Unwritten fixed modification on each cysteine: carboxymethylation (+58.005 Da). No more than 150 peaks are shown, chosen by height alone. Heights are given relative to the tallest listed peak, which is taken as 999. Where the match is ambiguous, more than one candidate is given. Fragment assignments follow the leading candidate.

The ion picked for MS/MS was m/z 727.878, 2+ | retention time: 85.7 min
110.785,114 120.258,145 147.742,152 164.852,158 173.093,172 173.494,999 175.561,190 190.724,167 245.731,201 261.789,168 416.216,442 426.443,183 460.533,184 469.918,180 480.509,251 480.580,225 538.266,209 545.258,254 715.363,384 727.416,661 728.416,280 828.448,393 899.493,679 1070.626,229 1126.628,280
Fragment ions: a2+ (173.093), y4+ (416.216), b7-H2O+ (538.266), y5+ (545.258), y7+ (715.363), y8+ (828.448), y9+ (899.493), y12+ (1126.628)
Assignment: EAGAGGLAIAVEGPS(fo)K (confidence 0.40)

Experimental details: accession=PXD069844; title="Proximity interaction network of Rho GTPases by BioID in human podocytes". Species sampled: Homo sapiens. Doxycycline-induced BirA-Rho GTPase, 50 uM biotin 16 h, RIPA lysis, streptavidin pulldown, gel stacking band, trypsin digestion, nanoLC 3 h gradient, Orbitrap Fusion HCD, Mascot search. The sample: material: immortalized podocytes, streptavidin pulldown. Peptides were produced with trypsin as the protease. Recorded on Orbitrap Fusion.